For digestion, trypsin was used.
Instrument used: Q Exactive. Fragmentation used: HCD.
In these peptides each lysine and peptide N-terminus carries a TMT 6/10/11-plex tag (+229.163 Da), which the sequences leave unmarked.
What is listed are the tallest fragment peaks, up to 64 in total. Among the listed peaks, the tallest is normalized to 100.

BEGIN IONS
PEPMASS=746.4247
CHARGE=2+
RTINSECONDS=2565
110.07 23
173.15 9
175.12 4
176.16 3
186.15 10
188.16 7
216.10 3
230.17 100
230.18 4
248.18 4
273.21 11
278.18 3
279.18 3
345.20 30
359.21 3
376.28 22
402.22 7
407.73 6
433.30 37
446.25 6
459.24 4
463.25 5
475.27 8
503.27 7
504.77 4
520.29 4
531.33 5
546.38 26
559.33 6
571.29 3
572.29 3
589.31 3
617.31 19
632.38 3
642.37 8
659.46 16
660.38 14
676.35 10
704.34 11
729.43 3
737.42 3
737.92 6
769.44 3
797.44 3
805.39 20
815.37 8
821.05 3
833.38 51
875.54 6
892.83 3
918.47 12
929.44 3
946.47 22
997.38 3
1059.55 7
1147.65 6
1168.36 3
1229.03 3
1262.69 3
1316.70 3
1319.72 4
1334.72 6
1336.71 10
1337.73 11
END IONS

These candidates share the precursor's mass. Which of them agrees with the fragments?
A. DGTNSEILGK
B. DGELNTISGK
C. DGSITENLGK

A (DGTNSEILGK). Matched fragment ions of the b and y series: 14 for A, 6 for B and 8 for C.

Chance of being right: 99%
Fragment annotation: 216.10 [internal TN]; 230.17 [intact tag]; 345.20 [b1]; 376.28 [y1]; 402.22 [b2]; 433.30 [y2]; 475.27 [a3]; 503.27 [b3]; 546.38 [y3]; 589.31 [a4]; 617.31 [b4]; 659.46 [y4]; 676.35 [a5]; 704.34 [b5]; 737.42 [p-H2O(2+)]; 737.92 [p-NH3(2+)]; 805.39 [a6]; 815.37 [b6-H2O]; 833.38 [b6]; 875.54 [y6]; 918.47 [a7]; 929.44 [b7-NH3]; 946.47 [b7]; 1059.55 [b8]; 1147.65 [y9]